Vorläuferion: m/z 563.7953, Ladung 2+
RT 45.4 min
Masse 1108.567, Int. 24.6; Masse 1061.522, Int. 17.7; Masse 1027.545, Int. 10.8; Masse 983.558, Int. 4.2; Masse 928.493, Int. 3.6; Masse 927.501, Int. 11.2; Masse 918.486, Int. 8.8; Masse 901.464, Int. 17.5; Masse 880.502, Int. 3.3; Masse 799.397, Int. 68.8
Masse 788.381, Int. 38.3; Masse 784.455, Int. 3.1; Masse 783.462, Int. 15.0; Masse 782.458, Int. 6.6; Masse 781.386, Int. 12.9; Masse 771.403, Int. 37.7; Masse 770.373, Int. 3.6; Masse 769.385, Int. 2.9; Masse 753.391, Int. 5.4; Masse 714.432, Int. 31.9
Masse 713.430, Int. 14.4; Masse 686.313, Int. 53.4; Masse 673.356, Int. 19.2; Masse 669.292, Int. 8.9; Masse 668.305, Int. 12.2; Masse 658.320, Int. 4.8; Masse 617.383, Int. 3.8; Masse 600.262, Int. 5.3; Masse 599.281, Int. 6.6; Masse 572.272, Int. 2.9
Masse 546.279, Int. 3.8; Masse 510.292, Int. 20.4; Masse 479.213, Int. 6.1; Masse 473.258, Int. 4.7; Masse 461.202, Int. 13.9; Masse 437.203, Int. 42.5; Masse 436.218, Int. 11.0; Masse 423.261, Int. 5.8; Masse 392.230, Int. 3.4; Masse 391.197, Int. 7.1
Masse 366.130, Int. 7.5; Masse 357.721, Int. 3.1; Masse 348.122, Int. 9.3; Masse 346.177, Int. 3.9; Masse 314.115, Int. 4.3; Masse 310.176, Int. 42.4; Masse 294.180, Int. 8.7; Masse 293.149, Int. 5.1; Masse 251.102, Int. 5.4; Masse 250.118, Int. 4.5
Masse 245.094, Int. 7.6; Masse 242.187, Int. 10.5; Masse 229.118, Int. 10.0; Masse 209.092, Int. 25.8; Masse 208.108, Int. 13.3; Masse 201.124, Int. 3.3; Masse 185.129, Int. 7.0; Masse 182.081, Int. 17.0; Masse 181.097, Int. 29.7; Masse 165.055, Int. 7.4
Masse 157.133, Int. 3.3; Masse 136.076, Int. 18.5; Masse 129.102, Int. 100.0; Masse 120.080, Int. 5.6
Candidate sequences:
1) QPIDYSLKY: 0.99
Chemical formula: C53H79N11O16 | Theoretical neutral mass: 1125.5706 Da | Precursor mass error: +4.8 ppm | Matched intensity: 51% | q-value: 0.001 | Observed mass: 1125.576 Da
What each peak is:
Masse 1108.567, Int. 24.6 (?); Masse 1061.522, Int. 17.7 (?); Masse 1027.545, Int. 10.8 (?); Masse 983.558, Int. 4.2 (?); Masse 928.493, Int. 3.6 (?); Masse 927.501, Int. 11.2 (b8-H2O); Masse 918.486, Int. 8.8 (?); Masse 901.464, Int. 17.5 (y7); Masse 880.502, Int. 3.3 (?); Masse 799.397, Int. 68.8 (b7-H2O)
Masse 788.381, Int. 38.3 (y6); Masse 784.455, Int. 3.1 (?); Masse 783.462, Int. 15.0 (?); Masse 782.458, Int. 6.6 (?); Masse 781.386, Int. 12.9 (?); Masse 771.403, Int. 37.7 (?); Masse 770.373, Int. 3.6 (y6-H2O); Masse 769.385, Int. 2.9 (?); Masse 753.391, Int. 5.4 (?); Masse 714.432, Int. 31.9 (?)
Masse 713.430, Int. 14.4 (?); Masse 686.313, Int. 53.4 (b6-H2O); Masse 673.356, Int. 19.2 (y5); Masse 669.292, Int. 8.9 (?); Masse 668.305, Int. 12.2 (?); Masse 658.320, Int. 4.8 (?); Masse 617.383, Int. 3.8 (?); Masse 600.262, Int. 5.3 (b5-NH3); Masse 599.281, Int. 6.6 (b5-H2O); Masse 572.272, Int. 2.9 (?)
Masse 546.279, Int. 3.8 (?); Masse 510.292, Int. 20.4 (y4); Masse 479.213, Int. 6.1 (IDYS internal); Masse 473.258, Int. 4.7 (b8++); Masse 461.202, Int. 13.9 (?); Masse 437.203, Int. 42.5 (b4-NH3); Masse 436.218, Int. 11.0 (b4-H2O); Masse 423.261, Int. 5.8 (y3); Masse 392.230, Int. 3.4 (?); Masse 391.197, Int. 7.1 (?)
Masse 366.130, Int. 7.5 (DYS internal); Masse 357.721, Int. 3.1 (?); Masse 348.122, Int. 9.3 (?); Masse 346.177, Int. 3.9 (?); Masse 314.115, Int. 4.3 (?); Masse 310.176, Int. 42.4 (y2); Masse 294.180, Int. 8.7 (?); Masse 293.149, Int. 5.1 (y2-NH3); Masse 251.102, Int. 5.4 (YS internal); Masse 250.118, Int. 4.5 (?)
Masse 245.094, Int. 7.6 (?); Masse 242.187, Int. 10.5 (LK internal); Masse 229.118, Int. 10.0 (ID internal); Masse 209.092, Int. 25.8 (b2-NH3); Masse 208.108, Int. 13.3 (b2-H2O); Masse 201.124, Int. 3.3 (SL internal); Masse 185.129, Int. 7.0 (?); Masse 182.081, Int. 17.0 (y1); Masse 181.097, Int. 29.7 (?); Masse 165.055, Int. 7.4 (?)
Masse 157.133, Int. 3.3 (?); Masse 136.076, Int. 18.5 (Imm-Y); Masse 129.102, Int. 100.0 (?); Masse 120.080, Int. 5.6 (?)

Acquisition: The specimen is from Homo sapiens. Experimental condition: strain: C1R.B*35:01; material: B-lymphoblastoid cells; genotype: transfected with HLA-B*35:01; treatment: uninfected; extract: HLA class I peptides immunopurified with W6/32 antibody; fraction: pool 7. These peptides were analyzed without prior protease digestion. MS used: Q Exactive.